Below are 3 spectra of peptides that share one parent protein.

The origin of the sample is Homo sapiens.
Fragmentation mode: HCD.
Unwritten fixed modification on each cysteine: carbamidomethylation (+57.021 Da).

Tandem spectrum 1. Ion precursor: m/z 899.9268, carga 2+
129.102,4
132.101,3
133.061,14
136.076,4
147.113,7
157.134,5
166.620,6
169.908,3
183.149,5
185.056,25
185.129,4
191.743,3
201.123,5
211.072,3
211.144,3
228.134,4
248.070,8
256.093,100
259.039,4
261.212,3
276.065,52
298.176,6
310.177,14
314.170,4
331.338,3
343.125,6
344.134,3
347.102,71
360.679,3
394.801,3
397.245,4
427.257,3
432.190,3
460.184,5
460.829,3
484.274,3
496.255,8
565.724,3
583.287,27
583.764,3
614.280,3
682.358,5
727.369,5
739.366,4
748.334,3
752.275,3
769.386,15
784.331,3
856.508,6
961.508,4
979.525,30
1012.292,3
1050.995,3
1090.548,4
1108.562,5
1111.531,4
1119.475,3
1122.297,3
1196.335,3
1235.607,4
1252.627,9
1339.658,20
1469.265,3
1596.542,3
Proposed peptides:
1) DCAISGSEPISVSWYK	99%
Fragment ions:
129.102,4 y1-H2O
132.101,3 unassigned
133.061,14 unassigned
136.076,4 immonium Y
147.113,7 y1
157.134,5 internal AI-CO
166.620,6 unassigned
169.908,3 unassigned
183.149,5 internal PI-CO
185.056,25 unassigned
185.129,4 internal AI
191.743,3 unassigned
201.123,5 internal IS
211.072,3 unassigned
211.144,3 internal PI
228.134,4 unassigned
248.070,8 a2
256.093,100 unassigned
259.039,4 unassigned
261.212,3 unassigned
276.065,52 b2
298.176,6 internal PIS
310.177,14 y2
314.170,4 unassigned
331.338,3 unassigned
343.125,6 unassigned
344.134,3 unassigned
347.102,71 b3
360.679,3 unassigned
394.801,3 unassigned
397.245,4 internal PISV
427.257,3 unassigned
432.190,3 a4
460.184,5 b4
460.829,3 unassigned
484.274,3 internal PISVS
496.255,8 y3
565.724,3 unassigned
583.287,27 y4
583.764,3 unassigned
614.280,3 unassigned
682.358,5 y5
727.369,5 unassigned
739.366,4 unassigned
748.334,3 unassigned
752.275,3 unassigned
769.386,15 y6
784.331,3 unassigned
856.508,6 unassigned
961.508,4 y8-H2O
979.525,30 y8
1012.292,3 unassigned
1050.995,3 unassigned
1090.548,4 y9-H2O
1108.562,5 y9
1111.531,4 unassigned
1119.475,3 unassigned
1122.297,3 unassigned
1196.335,3 unassigned
1235.607,4 y11-NH3
1252.627,9 y11
1339.658,20 y12
1469.265,3 unassigned
1596.542,3 unassigned

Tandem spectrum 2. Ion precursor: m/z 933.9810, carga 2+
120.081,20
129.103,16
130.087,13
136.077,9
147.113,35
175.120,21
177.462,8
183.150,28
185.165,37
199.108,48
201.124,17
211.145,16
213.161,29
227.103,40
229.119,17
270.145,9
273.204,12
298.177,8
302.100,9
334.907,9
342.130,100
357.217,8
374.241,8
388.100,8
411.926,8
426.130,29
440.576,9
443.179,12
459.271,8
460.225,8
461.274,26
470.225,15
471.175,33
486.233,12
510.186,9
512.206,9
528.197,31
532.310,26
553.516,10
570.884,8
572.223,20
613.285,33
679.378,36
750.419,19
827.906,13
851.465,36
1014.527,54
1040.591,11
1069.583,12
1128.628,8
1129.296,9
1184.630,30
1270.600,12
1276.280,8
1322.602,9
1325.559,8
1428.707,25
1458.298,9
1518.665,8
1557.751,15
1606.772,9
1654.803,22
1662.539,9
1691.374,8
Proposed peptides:
1) VLPEDEGIYTAFASNIK	99%
Fragment ions:
120.081,20 immonium F
129.103,16 y1-H2O
130.087,13 y1-NH3
136.077,9 immonium Y
147.113,35 y1
175.120,21 unassigned
177.462,8 unassigned
183.150,28 unassigned
185.165,37 a2
199.108,48 unassigned
201.124,17 unassigned
211.145,16 unassigned
213.161,29 b2
227.103,40 unassigned
229.119,17 unassigned
270.145,9 unassigned
273.204,12 unassigned
298.177,8 unassigned
302.100,9 internal DEG
334.907,9 unassigned
342.130,100 internal PED
357.217,8 y3-NH3
374.241,8 y3
388.100,8 unassigned
411.926,8 unassigned
426.130,29 unassigned
440.576,9 unassigned
443.179,12 unassigned
459.271,8 unassigned
460.225,8 unassigned
461.274,26 y4
470.225,15 unassigned
471.175,33 internal PEDE
486.233,12 unassigned
510.186,9 unassigned
512.206,9 unassigned
528.197,31 internal PEDEG
532.310,26 y5
553.516,10 unassigned
570.884,8 unassigned
572.223,20 unassigned
613.285,33 unassigned
679.378,36 y6
750.419,19 y7
827.906,13 y15(2+)
851.465,36 y8
1014.527,54 y9
1040.591,11 unassigned
1069.583,12 unassigned
1128.628,8 unassigned
1129.296,9 unassigned
1184.630,30 y11
1270.600,12 unassigned
1276.280,8 unassigned
1322.602,9 unassigned
1325.559,8 unassigned
1428.707,25 y13
1458.298,9 unassigned
1518.665,8 unassigned
1557.751,15 y14
1606.772,9 unassigned
1654.803,22 y15
1662.539,9 unassigned
1691.374,8 unassigned

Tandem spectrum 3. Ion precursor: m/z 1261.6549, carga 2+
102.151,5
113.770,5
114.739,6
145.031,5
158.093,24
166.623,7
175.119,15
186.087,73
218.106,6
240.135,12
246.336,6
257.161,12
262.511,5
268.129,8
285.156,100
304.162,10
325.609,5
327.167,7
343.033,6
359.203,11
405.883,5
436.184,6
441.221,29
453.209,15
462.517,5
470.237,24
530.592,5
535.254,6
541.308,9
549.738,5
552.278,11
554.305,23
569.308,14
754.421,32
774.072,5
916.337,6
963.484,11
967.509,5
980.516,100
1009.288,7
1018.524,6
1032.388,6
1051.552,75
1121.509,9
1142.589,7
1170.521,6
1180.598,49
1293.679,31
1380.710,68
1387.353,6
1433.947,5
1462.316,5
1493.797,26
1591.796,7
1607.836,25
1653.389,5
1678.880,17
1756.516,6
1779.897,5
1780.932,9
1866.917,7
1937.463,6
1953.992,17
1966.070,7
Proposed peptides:
1) NAVGQVSSTANLSLEAPESILHER	99%
Fragment ions:
102.151,5 unassigned
113.770,5 unassigned
114.739,6 unassigned
145.031,5 unassigned
158.093,24 a2
166.623,7 unassigned
175.119,15 y1
186.087,73 b2
218.106,6 unassigned
240.135,12 unassigned
246.336,6 unassigned
257.161,12 a3
262.511,5 unassigned
268.129,8 b3-NH3
285.156,100 b3
304.162,10 y2
325.609,5 unassigned
327.167,7 unassigned
343.033,6 unassigned
359.203,11 unassigned
405.883,5 unassigned
436.184,6 unassigned
441.221,29 y3
453.209,15 b5-NH3
462.517,5 unassigned
470.237,24 b5
530.592,5 unassigned
535.254,6 unassigned
541.308,9 a6
549.738,5 unassigned
552.278,11 b6-NH3
554.305,23 y4
569.308,14 b6
754.421,32 y6
774.072,5 unassigned
916.337,6 unassigned
963.484,11 y8-NH3
967.509,5 unassigned
980.516,100 y8
1009.288,7 unassigned
1018.524,6 y19-NH3(2+)
1032.388,6 unassigned
1051.552,75 y9
1121.509,9 unassigned
1142.589,7 b12
1170.521,6 unassigned
1180.598,49 y10
1293.679,31 y11
1380.710,68 y12
1387.353,6 unassigned
1433.947,5 unassigned
1462.316,5 unassigned
1493.797,26 y13
1591.796,7 unassigned
1607.836,25 y14
1653.389,5 unassigned
1678.880,17 y15
1756.516,6 unassigned
1779.897,5 unassigned
1780.932,9 unassigned
1866.917,7 unassigned
1937.463,6 unassigned
1953.992,17 y18
1966.070,7 unassigned

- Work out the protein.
  Titin (TTN, Q8WZ42).